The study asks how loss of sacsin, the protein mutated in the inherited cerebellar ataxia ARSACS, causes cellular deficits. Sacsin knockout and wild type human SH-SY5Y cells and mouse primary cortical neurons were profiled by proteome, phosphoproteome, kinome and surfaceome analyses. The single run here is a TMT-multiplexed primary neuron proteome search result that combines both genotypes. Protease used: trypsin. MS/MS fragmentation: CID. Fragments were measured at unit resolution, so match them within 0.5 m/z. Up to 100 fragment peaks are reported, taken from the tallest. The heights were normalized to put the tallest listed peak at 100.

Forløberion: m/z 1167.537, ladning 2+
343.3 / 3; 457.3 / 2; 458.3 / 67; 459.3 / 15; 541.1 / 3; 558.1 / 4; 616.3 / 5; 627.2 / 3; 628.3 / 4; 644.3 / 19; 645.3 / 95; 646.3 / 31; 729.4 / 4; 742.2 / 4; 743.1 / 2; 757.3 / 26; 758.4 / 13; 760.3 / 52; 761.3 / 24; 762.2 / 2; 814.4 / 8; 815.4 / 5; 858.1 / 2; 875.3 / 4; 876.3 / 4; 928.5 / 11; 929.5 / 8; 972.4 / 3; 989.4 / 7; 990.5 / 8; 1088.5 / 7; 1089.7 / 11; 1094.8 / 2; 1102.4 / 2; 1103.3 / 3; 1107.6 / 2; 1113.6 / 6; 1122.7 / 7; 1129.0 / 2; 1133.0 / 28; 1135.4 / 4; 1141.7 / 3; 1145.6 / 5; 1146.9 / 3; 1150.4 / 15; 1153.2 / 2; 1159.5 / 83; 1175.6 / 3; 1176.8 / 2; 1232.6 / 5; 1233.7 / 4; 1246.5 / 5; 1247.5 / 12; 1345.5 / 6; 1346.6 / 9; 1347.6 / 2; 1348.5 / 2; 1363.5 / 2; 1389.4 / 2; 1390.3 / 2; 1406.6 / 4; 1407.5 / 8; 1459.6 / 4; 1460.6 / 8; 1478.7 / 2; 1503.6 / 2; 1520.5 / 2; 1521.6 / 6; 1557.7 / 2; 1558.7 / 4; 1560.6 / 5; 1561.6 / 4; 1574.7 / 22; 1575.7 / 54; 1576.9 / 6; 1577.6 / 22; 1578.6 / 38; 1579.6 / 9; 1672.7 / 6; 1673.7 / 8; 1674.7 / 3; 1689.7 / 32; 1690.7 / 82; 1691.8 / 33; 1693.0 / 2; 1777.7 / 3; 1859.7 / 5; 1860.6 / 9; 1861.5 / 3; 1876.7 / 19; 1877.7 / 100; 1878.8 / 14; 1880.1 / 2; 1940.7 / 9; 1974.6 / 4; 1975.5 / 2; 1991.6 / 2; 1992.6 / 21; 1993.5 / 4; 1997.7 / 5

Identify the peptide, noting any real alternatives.
[+229.1629]-LDWLGNC[+57.0215]SGLNDDSYGYR (99%)

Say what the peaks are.
b1	343.3
b2	458.3
b2+i	459.3
y4	558.1
a3	616.3
y5-H2O	627.2
y5-NH3	628.3
b3	644.3
y5	645.3
y5+i	646.3
a4	729.4
b4	757.3
b4+i	758.4
y6	760.3
y6+i	761.3
b5	814.4
b5+i	815.4
y7	875.3
b6	928.5
b6+i	929.5
y8-NH3	972.4
y8	989.4
b7	1088.5
y9	1102.4
y10	1159.5
b8	1175.6
b8+i	1176.8
b9	1232.6
b9+i	1233.7
y11	1246.5
b10	1345.5
y12	1406.6
b11	1459.6
y13-NH3	1503.6
y13	1520.5
b12-NH3	1557.7
y14-NH3	1560.6
y14-NH3+i	1561.6
b12	1574.7
y14	1577.6
y15-NH3	1673.7
y15-NH3+i	1674.7
b13	1689.7
y15	1690.7
y15+i	1691.8
y16-NH3	1859.7
y16	1876.7

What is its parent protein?
Sodium/potassium-transporting ATPase subunit beta-1 (Atp1b1, P14094), residues 153 to 170.